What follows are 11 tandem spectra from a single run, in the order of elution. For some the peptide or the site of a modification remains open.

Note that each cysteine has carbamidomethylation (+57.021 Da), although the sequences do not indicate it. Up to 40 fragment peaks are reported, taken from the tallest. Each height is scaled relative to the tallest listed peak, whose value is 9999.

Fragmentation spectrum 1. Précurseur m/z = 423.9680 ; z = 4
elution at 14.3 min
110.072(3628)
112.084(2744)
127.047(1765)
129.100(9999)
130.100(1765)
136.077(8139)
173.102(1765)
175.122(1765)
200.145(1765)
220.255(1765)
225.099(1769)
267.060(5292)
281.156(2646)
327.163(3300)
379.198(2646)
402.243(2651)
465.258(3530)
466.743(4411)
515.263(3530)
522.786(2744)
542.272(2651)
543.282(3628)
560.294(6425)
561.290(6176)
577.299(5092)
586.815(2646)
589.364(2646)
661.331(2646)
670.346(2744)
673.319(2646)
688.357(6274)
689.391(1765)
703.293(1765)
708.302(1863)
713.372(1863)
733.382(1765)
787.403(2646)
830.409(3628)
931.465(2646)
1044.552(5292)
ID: NADGYKLDKQHTFR (prob. 0.90)
Labelled peaks:
110.07 → H immonium
136.08 → Y immonium
175.12 → y1
522.79 → y8^2
560.29 → y4
670.35 → y5-18
688.36 → y5
931.47 → y7
1044.55 → y8

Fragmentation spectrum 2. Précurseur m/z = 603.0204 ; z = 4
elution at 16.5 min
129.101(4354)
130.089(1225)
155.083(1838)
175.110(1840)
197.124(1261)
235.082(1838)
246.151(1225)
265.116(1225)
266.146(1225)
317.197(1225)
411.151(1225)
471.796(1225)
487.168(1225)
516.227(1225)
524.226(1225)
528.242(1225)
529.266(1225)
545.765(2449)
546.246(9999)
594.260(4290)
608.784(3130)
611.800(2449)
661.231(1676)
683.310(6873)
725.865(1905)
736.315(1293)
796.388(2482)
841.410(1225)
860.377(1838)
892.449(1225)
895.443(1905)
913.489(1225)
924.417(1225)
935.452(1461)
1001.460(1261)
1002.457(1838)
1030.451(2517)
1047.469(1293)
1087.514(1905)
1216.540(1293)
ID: TTNM[Oxidation]NKDSDAVEYQLHPNCR (prob. 0.90)
Labelled peaks:
175.11 → a2
265.12 → y4-17^2
546.25 → y4
608.78 → y9^2
683.31 → y5
736.32 → y18^3
796.39 → y6
1030.45 → b10-64
1087.51 → y8
1216.54 → y9

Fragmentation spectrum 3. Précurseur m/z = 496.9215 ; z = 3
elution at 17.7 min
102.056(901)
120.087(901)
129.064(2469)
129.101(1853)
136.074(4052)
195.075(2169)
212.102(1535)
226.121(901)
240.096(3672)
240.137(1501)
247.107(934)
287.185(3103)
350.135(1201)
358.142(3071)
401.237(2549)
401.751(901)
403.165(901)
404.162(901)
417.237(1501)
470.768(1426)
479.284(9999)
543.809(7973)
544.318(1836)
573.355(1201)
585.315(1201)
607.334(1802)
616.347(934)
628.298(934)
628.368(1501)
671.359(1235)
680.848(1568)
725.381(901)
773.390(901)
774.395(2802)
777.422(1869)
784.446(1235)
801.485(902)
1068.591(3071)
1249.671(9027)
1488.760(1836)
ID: [Gln->pyro-Glu]-QQYEGVIDKNRR (prob. 0.90)
Labelled peaks:
102.06 → E immonium
136.07 → Y immonium
212.10 → a2
240.10 → b2
287.19 → y4^2
350.14 → internal YEG
401.24 → y6^2
403.17 → b3
470.77 → y8-17^2
479.28 → y8^2
543.81 → y9^2
573.36 → y4
671.36 → y5-17
680.85 → y11-17^2
784.45 → y6-17
801.49 → y6
1068.59 → y9-18
1249.67 → y10
1488.76 → precursor

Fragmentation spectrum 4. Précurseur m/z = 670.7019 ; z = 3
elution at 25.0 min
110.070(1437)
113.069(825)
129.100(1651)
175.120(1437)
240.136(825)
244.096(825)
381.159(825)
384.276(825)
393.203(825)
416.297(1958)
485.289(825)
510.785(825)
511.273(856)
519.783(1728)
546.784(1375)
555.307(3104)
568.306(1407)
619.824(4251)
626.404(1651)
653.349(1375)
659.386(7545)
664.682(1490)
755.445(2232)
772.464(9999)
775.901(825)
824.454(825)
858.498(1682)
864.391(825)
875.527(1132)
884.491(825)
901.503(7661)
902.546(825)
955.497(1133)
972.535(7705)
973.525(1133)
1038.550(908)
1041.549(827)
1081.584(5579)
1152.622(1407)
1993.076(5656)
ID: TLVLEKQCHEKDLQLR (prob. 0.75)
Labelled peaks:
110.07 → H immonium
175.12 → y1
510.79 → y8-18^2
511.27 → y8-17^2
519.78 → y8^2
546.78 → b9-17^2
619.82 → b10^2
664.68 → precursor-18^3
755.45 → y6-17
772.46 → y6
884.49 → y7-17
901.50 → y7
955.50 → b8-17
972.54 → b8
1038.55 → y8

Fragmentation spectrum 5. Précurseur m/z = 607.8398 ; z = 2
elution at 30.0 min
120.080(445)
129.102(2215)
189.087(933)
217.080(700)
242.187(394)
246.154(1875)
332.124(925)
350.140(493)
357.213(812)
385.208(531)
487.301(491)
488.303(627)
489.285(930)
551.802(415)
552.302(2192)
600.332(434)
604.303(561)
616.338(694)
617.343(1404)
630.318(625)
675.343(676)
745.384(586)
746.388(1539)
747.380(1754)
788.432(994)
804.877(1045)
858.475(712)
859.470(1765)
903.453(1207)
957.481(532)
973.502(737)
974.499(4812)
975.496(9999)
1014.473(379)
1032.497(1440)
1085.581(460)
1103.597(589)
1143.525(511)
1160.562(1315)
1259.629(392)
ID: IKDLEEALQR (prob. 0.90)
Labelled peaks:
242.19 → b2
357.21 → b3
487.30 → y4
616.34 → y5
745.38 → y6
858.48 → y7
973.50 → y8

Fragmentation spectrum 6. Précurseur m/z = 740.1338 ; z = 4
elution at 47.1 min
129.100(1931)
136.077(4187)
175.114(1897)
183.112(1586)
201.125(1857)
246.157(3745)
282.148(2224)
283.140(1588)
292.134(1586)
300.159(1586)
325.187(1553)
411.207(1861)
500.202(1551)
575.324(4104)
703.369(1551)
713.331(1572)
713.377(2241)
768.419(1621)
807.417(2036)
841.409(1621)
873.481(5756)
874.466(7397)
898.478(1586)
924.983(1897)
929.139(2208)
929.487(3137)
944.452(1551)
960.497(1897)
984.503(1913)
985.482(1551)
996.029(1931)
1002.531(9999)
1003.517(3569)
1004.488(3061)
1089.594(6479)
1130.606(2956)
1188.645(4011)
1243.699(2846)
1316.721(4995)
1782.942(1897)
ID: ATYQEGLRQEPANQQLKEGLQSIEAR (prob. 0.90)
Labelled peaks:
136.08 → Y immonium
246.16 → y2
283.14 → internal PAN
575.32 → y5
703.37 → y6
873.48 → y8
929.14 → y24^3
984.50 → y9-18
985.48 → y9-17
1002.53 → y9
1130.61 → y10
1243.70 → y11

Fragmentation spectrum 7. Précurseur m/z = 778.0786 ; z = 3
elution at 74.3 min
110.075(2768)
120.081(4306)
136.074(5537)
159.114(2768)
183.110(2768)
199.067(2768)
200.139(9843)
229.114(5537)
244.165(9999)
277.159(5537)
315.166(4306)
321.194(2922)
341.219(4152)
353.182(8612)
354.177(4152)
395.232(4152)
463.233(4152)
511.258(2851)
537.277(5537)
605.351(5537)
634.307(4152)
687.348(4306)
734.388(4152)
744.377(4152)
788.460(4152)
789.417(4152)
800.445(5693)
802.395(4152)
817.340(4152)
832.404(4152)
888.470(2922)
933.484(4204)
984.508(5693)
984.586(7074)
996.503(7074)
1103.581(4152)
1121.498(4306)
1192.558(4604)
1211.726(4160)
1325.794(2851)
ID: NLIYENMENKVALIESGGIPK (prob. 0.90)
Labelled peaks:
136.07 → Y immonium
200.14 → a2
244.17 → y2
315.17 → internal SGGI
341.22 → b3
800.45 → y8
984.59 → y10
996.50 → y18^2
1121.50 → b9
1211.73 → y12
1325.79 → y13

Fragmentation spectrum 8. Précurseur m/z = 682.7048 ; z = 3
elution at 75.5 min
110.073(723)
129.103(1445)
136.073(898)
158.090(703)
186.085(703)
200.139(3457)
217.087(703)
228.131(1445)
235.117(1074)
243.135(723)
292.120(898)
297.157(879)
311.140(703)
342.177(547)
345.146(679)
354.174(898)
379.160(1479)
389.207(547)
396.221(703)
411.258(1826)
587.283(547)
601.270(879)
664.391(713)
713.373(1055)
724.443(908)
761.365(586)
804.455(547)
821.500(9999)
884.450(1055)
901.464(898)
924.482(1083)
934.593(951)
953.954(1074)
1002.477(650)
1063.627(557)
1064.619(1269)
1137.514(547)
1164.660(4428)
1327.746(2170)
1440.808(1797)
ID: NLSYQLYTEIPHSVLLR (prob. 0.99)
Labelled peaks:
110.07 → H immonium
136.07 → Y immonium
158.09 → y1-17
200.14 → a2
228.13 → b2
235.12 → internal PH
243.14 → internal EI
297.16 → b3-18
379.16 → internal SYQ
411.26 → y7^2
724.44 → y6
821.50 → y7
901.46 → y15-17^2
934.59 → y8
1063.63 → y9
1164.66 → y10
1327.75 → y11
1440.81 → y12

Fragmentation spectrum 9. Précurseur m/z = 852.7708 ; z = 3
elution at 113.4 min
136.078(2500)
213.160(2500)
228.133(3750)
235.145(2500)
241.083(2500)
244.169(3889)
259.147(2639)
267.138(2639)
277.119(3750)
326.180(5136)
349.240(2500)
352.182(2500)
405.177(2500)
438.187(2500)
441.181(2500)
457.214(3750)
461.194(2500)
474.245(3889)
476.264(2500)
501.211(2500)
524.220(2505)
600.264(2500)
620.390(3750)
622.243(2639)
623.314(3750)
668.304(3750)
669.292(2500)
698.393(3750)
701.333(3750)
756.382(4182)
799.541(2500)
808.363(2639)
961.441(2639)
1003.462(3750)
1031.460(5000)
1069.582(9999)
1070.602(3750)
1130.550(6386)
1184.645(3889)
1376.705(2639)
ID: RGFCFVTYVLEDPVTQLLENR (prob. 0.90)
Labelled peaks:
136.08 → Y immonium
668.30 → b5
1031.46 → b8
1069.58 → y9
1130.55 → b9
1184.65 → y10

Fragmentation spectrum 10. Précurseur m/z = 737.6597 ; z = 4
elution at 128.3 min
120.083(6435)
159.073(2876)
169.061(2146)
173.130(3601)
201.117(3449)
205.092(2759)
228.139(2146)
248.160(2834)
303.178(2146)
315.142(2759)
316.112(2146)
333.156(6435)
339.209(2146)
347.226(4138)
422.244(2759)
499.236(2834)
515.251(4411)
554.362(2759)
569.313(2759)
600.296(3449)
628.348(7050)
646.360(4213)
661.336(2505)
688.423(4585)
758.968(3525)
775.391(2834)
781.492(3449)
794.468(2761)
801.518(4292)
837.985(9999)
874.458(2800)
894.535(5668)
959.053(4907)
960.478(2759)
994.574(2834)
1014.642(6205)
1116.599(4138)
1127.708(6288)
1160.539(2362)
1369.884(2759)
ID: SLFGQLAGADAEISAFELLNVLNKVVTK (prob. 0.90)
Labelled peaks:
120.08 → F immonium
173.13 → a2
248.16 → y2
316.11 → internal DAE
333.16 → internal FGQ
347.23 → y3
515.25 → b5-18
628.35 → b6-18
646.36 → b6
688.42 → y6
758.97 → y13^2
794.47 → y14^2
801.52 → y7
837.99 → y15^2
894.54 → y16^2
959.05 → y17^2
960.48 → b10
994.57 → y18^2
1014.64 → y9
1127.71 → y10
1160.54 → b12

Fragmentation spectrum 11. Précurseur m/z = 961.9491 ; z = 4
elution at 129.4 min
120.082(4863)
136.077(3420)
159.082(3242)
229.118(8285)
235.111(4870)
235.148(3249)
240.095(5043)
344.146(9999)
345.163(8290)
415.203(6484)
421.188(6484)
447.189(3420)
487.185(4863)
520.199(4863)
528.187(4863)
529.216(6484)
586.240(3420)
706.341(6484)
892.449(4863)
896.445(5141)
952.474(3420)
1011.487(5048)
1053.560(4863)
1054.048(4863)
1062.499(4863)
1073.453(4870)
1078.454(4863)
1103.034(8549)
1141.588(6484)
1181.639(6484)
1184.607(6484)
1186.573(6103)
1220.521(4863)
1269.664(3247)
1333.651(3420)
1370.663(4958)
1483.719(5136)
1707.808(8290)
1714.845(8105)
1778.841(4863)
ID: DLDANADGSVDFQEYVTLIACITM[Oxidation]LCNEFFTKK (prob. 0.90)
Labelled peaks:
120.08 → F immonium
136.08 → Y immonium
229.12 → b2
344.15 → b3
345.16 → internal IAC
529.22 → b5
896.45 → y7-17
1073.45 → b11
1184.61 → y19^2
1186.57 → y9
1220.52 → b12
1333.65 → y10
1707.81 → y13
1714.85 → y14-64
1778.84 → y14

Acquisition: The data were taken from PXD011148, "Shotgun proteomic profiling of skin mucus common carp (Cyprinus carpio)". Source species: Cyprinus carpio. Mucus solubilized in urea/thiourea/CHAPS lysis buffer, sonicated; 1D SDS-PAGE, silver staining, in-gel trypsin digestion; nano-LC on a 25 cm PepMap C18 column, TripleTOF 5600+ with IDA library runs and SWATH quantification. Experimental condition: material: skin mucus; treatment: Ichthyophthirius multifiliis exposure by cohabitation; time: 1 day post-exposure; group: exposed 1 day. The protein sample was treated with trypsin for digestion. Note that the instrument was TripleTOF 5600.